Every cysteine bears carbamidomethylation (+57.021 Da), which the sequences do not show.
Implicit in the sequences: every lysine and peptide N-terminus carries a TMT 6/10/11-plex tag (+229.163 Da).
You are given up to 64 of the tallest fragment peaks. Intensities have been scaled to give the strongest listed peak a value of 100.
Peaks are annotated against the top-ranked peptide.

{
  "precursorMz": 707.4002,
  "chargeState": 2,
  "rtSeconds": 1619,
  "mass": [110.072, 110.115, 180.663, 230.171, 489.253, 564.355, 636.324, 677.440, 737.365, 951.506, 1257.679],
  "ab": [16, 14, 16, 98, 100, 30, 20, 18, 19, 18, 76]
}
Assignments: 564.355 -> y3 +TSK, 677.440 -> y4 +I, 489.253 -> b3 +GSD, 636.324 -> b4 +F, 737.365 -> b5 +T, 951.506 -> b7 +IT, 230.171 -> cleaved tag
Assignment: GSDFTITSK
P(correct): 99%
Mods: only the fixed ones | Formula: C57[13C]8H106N12[15N]2O20 | Intensity explained: 71% | Cleavages seen: 5 of 8 | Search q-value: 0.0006 | Taxon: Danio rerio | Neutral mass: 1412.786 Da | Specificity: one end was not made by the enzyme | Residues the ladder does not order: G1-D3, S8-K9

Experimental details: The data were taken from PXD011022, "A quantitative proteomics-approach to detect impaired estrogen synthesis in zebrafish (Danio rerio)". organism=Danio rerio. Recorded for this sample: material: liver; time: 21 days exposure. Proteins were digested with trypsin. Analysis was carried out on Q Exactive.